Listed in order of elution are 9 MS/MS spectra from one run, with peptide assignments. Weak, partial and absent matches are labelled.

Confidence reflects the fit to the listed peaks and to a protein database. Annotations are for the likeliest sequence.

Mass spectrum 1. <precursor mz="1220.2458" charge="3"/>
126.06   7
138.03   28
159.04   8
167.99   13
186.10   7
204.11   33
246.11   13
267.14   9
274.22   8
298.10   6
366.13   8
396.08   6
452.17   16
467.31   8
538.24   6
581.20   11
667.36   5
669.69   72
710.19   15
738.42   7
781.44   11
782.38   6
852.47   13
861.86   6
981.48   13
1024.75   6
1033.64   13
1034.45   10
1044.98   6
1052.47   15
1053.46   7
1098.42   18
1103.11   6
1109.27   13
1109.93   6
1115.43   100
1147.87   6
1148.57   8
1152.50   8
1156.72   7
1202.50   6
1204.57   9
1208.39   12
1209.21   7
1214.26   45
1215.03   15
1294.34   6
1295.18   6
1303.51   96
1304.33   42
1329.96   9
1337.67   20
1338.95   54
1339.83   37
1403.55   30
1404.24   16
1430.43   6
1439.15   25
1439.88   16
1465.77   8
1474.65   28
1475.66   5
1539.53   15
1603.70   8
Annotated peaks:
* 1115.43 = y31 3+
* 1303.51 = y24 2+
* 1338.95 = y11 or y25 2+
* 1214.26 = p-H2O 3+
* 1403.55 = y26 2+
* 1474.65 = y28 2+
* 1439.15 = y27 2+
* 1098.42 = y20 2+
* 452.17 = b3
* 1052.47 = b9
* 710.19 = b5
* 1539.53 = y29 2+
* 852.47 = b7
* 246.11 = y2
* 981.48 = b8
* 581.20 = b4
* 781.44 = b6
* 1204.57 = y22 2+
* 1465.77 = y28-H2O 2+
* 1603.70 = y30 2+
* 1053.46 = b9 M+1
* 1430.43 = y27-H2O 2+
* 861.86 = y15 2+
* 782.38 = b6 M+1
* 298.10 = b2-NH3
* 1103.11 = b21 2+
Peptide call: WQHEEAAEAPTLVEGSAEATPDHRN(deam)EELLAEAR via the M+1 peak - fairly confident, 85%

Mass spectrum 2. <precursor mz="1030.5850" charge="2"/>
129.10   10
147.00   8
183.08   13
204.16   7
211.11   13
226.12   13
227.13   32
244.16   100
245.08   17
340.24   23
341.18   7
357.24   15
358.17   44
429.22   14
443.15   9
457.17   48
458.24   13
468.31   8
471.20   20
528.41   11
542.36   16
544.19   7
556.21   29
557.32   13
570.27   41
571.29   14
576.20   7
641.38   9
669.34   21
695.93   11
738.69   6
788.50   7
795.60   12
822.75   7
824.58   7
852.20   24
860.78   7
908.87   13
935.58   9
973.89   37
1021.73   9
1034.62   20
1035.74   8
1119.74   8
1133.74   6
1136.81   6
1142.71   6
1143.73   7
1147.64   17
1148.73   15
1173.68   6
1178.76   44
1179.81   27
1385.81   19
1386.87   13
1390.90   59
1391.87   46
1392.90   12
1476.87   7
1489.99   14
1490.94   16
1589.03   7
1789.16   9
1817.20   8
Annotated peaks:
* 244.16 = y2
* 1390.90 = y12
* 1391.87 = y12 M+1
* 1178.76 = y10
* 570.27 = b5
* 973.89 = y17 2+
* 227.13 = y2-NH3
* 1179.81 = y10 M+1
* 340.24 = b3 or y3-NH3
* 669.34 = b6
* 471.20 = b4
* 1490.94 = y13 M+1
* 542.36 = a5
* 357.24 = y3
* 1489.99 = y13
* 571.29 = b5 M+1
* 211.11 = b2
* 226.12 = y2-H2O
* 183.08 = a2
* 695.93 = y12 2+
* 129.10 = y1-H2O
* 641.38 = a6
* 443.15 = a4
* 1119.74 = b10-NH3
* 468.31 = y4-NH3
* 147.00 = y1
* 860.78 = y15 2+
* 1589.03 = y14
Peptide call: IPEMVVPDVRLPEVQLPK via the M+1 peak - confident, 99%

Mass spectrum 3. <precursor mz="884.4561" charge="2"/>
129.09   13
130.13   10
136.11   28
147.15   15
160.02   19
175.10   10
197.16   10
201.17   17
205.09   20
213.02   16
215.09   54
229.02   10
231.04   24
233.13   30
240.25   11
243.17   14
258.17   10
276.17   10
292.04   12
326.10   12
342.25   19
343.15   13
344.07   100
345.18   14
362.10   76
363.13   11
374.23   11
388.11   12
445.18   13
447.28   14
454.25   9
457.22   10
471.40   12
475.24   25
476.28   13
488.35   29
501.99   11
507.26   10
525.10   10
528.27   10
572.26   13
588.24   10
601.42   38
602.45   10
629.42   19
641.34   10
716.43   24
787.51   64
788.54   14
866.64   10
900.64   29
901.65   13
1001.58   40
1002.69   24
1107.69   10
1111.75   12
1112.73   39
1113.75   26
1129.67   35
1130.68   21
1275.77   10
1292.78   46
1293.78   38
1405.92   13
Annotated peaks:
* 344.07 = b3-H2O
* 362.10 = b3
* 787.51 = y7
* 215.09 = b2-H2O
* 1292.78 = y11
* 1001.58 = y9
* 1293.78 = y11 M+1
* 601.42 = y5
* 1129.67 = y10
* 233.13 = b2
* 900.64 = y8
* 488.35 = y4
* 136.11 = Imm-Y
* 475.24 = b4
* 1002.69 = y9 M+1
* 716.43 = y6
* 1130.68 = y10 M+1
* 205.09 = a2
* 147.15 = y1
* 243.17 = y2-NH3
* 447.28 = a4
* 788.54 = y7 M+1
* 129.09 = y1-H2O
* 901.65 = y8 M+1
* 1405.92 = y12
* 374.23 = y3
* 363.13 = b3 M+1
* 457.22 = b4-H2O
* 602.45 = y5 M+1
Peptide call: MTELYQTLADLNNIK via the M+1 peak - confident, 99%

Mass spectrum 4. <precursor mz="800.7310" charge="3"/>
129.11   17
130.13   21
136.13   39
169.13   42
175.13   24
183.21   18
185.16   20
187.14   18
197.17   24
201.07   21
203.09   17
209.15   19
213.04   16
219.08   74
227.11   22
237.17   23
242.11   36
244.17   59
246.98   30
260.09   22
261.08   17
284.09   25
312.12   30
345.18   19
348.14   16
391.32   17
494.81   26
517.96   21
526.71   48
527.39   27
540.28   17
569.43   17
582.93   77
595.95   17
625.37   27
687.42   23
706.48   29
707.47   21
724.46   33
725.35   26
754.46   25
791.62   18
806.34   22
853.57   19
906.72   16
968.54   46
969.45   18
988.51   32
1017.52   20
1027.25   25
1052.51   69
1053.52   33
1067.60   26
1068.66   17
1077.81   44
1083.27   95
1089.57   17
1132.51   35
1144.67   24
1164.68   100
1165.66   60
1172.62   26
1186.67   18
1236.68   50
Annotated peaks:
* 1164.68 = y10
* 582.93 = y10 2+
* 219.08 = a2
* 1052.51 = b11
* 1165.66 = y10 M+1
* 244.17 = y2
* 1236.68 = b13
* 526.71 = b11 2+
* 968.54 = y8
* 1077.81 = y21 2+
* 1053.52 = b11 M+1
* 625.37 = y5
* 1067.60 = y9
* 1027.25 = y20 2+
* 754.46 = y6
* 130.13 = y1-NH3
* 517.96 = b11-H2O 2+
* 853.57 = y7
* 969.45 = y8 M+1
* 391.32 = y3
* 129.11 = y1-H2O
* 1068.66 = y9 M+1
* 906.72 = y17 2+
* 348.14 = b3
Peptide call: M(ox)VTGALGTPADLAPVDVEFSFPK with a sodium ion in place of a proton (+21.982 Da); the site is not settled - fairly confident, 90%

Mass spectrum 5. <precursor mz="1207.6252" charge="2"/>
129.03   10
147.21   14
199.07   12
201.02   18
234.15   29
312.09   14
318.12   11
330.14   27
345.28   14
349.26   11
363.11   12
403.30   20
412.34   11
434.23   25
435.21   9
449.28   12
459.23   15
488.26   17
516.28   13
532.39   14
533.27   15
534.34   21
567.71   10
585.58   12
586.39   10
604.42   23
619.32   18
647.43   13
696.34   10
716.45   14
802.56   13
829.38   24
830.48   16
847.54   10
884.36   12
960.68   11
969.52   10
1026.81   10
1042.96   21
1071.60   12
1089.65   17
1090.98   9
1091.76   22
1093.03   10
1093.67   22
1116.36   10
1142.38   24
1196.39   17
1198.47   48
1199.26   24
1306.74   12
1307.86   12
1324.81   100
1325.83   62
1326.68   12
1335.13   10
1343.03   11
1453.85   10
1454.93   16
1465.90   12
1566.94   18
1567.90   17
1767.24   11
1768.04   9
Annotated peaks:
* 1324.81 = y13
* 1325.83 = y13 M+1
* 1198.47 = p-H2O 2+
* 234.15 = y2
* 330.14 = b3
* 434.23 = y4
* 604.42 = y6
* 534.34 = b5
* 619.32 = a6
* 1566.94 = y15
* 1567.90 = y15 M+1
* 1089.65 = b10
* 830.48 = y8
* 459.23 = b4-H2O
* 533.27 = y5
* 716.45 = b7-H2O or y7-NH3
* 345.28 = y3-H2O
* 147.21 = y1
* 647.43 = b6
* 516.28 = b5-H2O
* 1306.74 = y13-H2O
* 1071.60 = y11 or b10-H2O
* 449.28 = a4
* 960.68 = b9
* 847.54 = b8
* 1453.85 = y14
* 435.21 = y4 M+1
Peptide call: MPTFGLSLLEPRPSGPEAVAESK via the M+1 peak - confident, 99%

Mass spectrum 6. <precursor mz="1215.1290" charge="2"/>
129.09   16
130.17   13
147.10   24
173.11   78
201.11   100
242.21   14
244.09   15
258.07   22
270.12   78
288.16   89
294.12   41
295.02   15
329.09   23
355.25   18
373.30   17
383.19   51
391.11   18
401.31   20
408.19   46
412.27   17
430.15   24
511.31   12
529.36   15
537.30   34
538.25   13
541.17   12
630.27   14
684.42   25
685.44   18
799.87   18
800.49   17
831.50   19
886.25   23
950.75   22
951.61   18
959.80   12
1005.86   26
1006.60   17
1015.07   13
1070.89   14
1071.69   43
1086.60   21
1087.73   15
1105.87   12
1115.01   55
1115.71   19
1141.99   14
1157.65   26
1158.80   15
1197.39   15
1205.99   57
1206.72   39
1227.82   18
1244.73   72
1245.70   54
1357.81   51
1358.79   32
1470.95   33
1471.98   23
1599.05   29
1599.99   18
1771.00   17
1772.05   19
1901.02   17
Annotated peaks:
* 201.11 = b2
* 288.16 = b3
* 173.11 = a2
* 270.12 = b3-H2O
* 1244.73 = y10
* 1205.99 = p-H2O 2+
* 1115.01 = y19 2+
* 1245.70 = y10 M+1
* 383.19 = b4-H2O
* 1357.81 = y11
* 408.19 = y3
* 1071.69 = y18 2+
* 294.12 = y2
* 537.30 = y4
* 1470.95 = y12
* 1358.79 = y11 M+1
* 1157.65 = y9
* 684.42 = y5
* 147.10 = y1
* 1471.98 = y12 M+1
* 1086.60 = y8
* 401.31 = b4
* 831.50 = y6
* 1901.02 = y16
* 373.30 = a4
* 129.09 = y1-H2O
* 1158.80 = y9 M+1
* 529.36 = b5
* 1087.73 = y8 M+1
* 538.25 = y4 M+1
* 1015.07 = y17 2+
* 511.31 = b5-H2O
Peptide call: SLSLQEGDQ(deam)LLSARVFFENFK - leaning, 70%; SLSLQEGDQLLSARVFFENFK via the M+1 peak - doubtful, 20%
Deamidation and a 13C precursor both add about 1 Da.

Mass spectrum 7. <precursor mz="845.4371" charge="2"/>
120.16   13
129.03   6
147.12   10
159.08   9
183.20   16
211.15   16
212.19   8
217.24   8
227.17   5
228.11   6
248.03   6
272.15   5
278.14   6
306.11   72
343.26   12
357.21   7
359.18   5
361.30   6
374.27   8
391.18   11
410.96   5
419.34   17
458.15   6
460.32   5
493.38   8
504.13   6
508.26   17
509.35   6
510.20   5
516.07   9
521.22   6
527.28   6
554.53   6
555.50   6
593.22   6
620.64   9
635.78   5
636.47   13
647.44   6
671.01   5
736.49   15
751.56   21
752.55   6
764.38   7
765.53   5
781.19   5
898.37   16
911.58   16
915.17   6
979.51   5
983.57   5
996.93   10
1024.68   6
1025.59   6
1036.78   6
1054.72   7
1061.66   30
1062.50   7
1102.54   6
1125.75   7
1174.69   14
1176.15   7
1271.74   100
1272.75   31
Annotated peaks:
* 1271.74 = y10
* 306.11 = b2
* 1272.75 = y10 M+1
* 1061.66 = y8
* 751.56 = y6
* 508.26 = y4
* 419.34 = b3
* 911.58 = a7
* 898.37 = y7
* 1174.69 = y9
* 636.47 = y10 2+
* 120.16 = Imm-F
* 343.26 = y3-H2O
* 391.18 = a3
* 147.12 = y1
* 516.07 = b4
* 1062.50 = y8 M+1
* 509.35 = y4 M+1
* 278.14 = a2
* 248.03 = y2
* 752.55 = y6 M+1
* 361.30 = y3
Peptide call: (carb)-DFLPLYFGWFLTK - fairly confident, 90%

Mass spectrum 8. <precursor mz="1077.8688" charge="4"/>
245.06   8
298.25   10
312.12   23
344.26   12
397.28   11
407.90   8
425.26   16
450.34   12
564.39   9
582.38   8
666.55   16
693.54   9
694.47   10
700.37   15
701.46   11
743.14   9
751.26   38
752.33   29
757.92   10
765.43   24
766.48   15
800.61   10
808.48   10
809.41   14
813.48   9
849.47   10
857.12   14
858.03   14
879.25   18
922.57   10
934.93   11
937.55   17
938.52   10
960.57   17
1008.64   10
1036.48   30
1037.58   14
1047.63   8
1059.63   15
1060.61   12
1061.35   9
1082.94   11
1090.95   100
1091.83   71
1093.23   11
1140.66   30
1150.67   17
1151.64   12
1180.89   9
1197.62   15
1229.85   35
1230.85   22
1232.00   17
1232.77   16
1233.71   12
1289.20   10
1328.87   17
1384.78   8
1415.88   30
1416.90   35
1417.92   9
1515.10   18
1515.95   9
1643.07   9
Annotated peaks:
* 1090.95 = y19 2+
* 751.26 = b6
* 1229.85 = y10
* 1415.88 = y12
* 1140.66 = y20 2+
* 1036.48 = b8
* 312.12 = y2
* 1230.85 = y10 M+1
* 1515.10 = y13
* 937.55 = b7
* 960.57 = y7
* 1150.67 = b9
* 1328.87 = y11
* 700.37 = y5
* 1059.63 = y8
* 1037.58 = b8 M+1
* 1060.61 = y8 M+1
* 1151.64 = b9 M+1
* 344.26 = b3
* 1289.20 = y23 2+
* 938.52 = b7 M+1
* 1515.95 = y13 M+1
* 1643.07 = y14
* 813.48 = y6
Peptide call: VEDPFYWVNPGVLTLIALVPTILLQVSVGLVFLFLQHR via the M+2 peak - fairly confident, 95%

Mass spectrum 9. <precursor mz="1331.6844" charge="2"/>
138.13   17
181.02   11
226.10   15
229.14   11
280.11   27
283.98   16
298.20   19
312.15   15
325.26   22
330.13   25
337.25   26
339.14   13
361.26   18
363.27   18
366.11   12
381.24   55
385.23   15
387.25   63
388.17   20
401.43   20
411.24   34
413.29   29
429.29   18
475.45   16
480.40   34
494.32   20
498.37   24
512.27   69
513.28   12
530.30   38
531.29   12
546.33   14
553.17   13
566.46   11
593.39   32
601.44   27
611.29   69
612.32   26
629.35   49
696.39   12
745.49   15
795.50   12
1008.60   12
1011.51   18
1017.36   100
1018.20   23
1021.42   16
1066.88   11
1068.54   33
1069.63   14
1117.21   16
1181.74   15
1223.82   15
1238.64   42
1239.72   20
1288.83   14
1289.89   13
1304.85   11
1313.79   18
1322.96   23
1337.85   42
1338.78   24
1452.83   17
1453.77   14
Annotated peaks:
* 1017.36 = y20 2+
* 611.29 = b6-H2O
* 512.27 = b5-H2O
* 629.35 = b6
* 1337.85 = y14
* 1238.64 = y13
* 530.30 = b5
* 411.24 = b4-H2O
* 1068.54 = y11
* 601.44 = a6
* 612.32 = b6-H2O M+1
* 330.13 = b3
* 1338.78 = y14 M+1
* 1239.72 = y13 M+1
* 429.29 = b4
* 1011.51 = y10
* 1452.83 = y15
* 1117.21 = y22 2+
* 745.49 = y8
* 1181.74 = y12 or a11
* 312.15 = b3-H2O
* 1453.77 = y15 M+1
* 546.33 = y6
* 1069.63 = y11 M+1
* 531.29 = b5 M+1
* 513.28 = b5-H2O M+1
* 1066.88 = y21 2+
* 229.14 = b2
Peptide call: MPTVTVPQLELDVGLGHEAQAGEAAK via the M+1 peak - confident, 99%

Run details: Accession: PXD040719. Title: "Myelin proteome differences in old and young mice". Derived from Mus musculus. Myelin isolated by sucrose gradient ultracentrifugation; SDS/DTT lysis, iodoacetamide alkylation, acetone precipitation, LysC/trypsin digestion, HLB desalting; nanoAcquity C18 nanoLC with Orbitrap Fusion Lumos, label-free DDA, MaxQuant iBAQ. Sample details: strain: C57BL/6J; material: sciatic nerve myelin fraction (pooled nerves); extract: myelin isolated by sucrose gradient ultracentrifugation. Digestion protease: trypsin. Acquired on Orbitrap Fusion Lumos with HCD. Fragment m/z values are accurate only to about 0.5.